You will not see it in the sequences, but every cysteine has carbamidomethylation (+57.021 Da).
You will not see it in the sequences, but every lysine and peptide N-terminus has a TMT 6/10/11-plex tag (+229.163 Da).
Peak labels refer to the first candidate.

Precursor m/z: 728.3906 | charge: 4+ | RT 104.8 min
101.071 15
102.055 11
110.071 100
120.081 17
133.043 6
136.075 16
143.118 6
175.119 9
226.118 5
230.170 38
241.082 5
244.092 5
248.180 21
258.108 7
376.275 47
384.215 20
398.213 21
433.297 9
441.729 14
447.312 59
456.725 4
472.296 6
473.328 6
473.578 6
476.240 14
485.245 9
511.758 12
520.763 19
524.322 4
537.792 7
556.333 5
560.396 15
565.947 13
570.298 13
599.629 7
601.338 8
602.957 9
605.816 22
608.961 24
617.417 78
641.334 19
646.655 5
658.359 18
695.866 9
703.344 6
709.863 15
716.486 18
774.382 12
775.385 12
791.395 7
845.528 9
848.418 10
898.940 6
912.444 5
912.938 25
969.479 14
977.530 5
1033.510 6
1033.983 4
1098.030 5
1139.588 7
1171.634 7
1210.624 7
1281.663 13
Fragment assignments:
376.275 → y1
447.312 → y2
560.396 → y3
617.417 → y4
716.486 → y5
845.528 → y6
472.296 → b2
601.338 → b3
658.359 → b4
398.213 → b5^2
441.729 → b6^2
969.479 → b7
485.245 → b7^2
520.763 → b8^2
1139.588 → b9
570.298 → b9^2
1210.624 → b10
605.816 → b10^2
1281.663 → b11
641.334 → b11^2
709.863 → b12^2
473.578 → b12^3
791.395 → b13^2
848.418 → b14^2
565.947 → b14^3
912.938 → b15^2
608.961 → b15^3
646.655 → b16^3
1033.510 → b17^2
1098.030 → b18^2
476.240 → b7-H2O^2
511.758 → b8-H2O^2
244.092 → internal-NE
258.108 → internal-QE
101.071 → Q immonium
102.055 → E immonium
110.071 → H immonium
136.075 → Y immonium
230.170 → cleaved tag
First choice: LEEGHSSAVAAHYNELQEVGLAK - almost certain, 99%
Mods: only the fixed ones; Calculated mass: 2909.5289 Da; Error: +1.5 ppm; Share of listed intensity explained: 78%; Bonds covered: 21 of 22; Source protein: mRNA cap guanine-N(7) methyltransferase (Rnmt, Q9D0L8); Residues: 130-152; Taxon: Mus musculus; Measured neutral mass: 2909.533 Da; Order not fixed by the main ion series: L1-E2

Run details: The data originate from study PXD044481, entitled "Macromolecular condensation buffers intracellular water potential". The sample was obtained from Mus musculus. Sample conditions: material: primary lung fibroblasts; tmt channels: control, hypoosmotic, hyperosmotic, low temperature, high temperature (duplicates) mixed in one run. The proteins had been digested by trypsin. Recorded with HCD fragmentation (instrument: Q Exactive).